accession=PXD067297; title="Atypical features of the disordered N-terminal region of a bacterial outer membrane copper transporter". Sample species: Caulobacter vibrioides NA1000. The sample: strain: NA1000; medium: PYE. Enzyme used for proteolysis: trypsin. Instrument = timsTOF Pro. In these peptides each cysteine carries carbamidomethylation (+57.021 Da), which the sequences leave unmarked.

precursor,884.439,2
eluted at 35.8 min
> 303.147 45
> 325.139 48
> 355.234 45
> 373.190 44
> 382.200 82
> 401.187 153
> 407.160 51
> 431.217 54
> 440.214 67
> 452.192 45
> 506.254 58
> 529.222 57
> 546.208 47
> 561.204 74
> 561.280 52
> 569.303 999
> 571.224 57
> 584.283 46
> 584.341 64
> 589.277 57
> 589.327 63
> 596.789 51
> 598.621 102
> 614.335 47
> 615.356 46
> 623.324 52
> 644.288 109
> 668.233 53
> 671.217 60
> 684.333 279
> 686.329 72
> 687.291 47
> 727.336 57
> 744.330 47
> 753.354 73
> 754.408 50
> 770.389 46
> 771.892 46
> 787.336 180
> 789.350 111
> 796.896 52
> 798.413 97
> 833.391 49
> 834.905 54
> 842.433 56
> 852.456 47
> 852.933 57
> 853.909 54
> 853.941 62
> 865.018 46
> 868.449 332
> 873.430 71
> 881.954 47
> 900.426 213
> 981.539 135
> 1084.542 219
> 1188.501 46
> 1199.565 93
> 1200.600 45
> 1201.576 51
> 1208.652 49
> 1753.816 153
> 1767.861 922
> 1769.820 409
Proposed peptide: GGIGCDQVIAIDPPRAE 85%; else another sequence or form 15%
Modified residues: only the fixed ones | Calculated mass: 1766.8621 Da | Backbone bonds with an ion: 5 of 16 | Species: Caulobacter vibrioides | Termini: one end was not made by the enzyme | Residues whose order the peaks leave open: G1-D6, Q7-V8, A10-I11, P13-E17
Fragment assignments:
569.303: y5
684.333: y6
787.336: b8
868.449: y8
900.426: b9
981.539: y9
1084.542: b11
1199.565: b12
1208.652: y11
1767.861: prec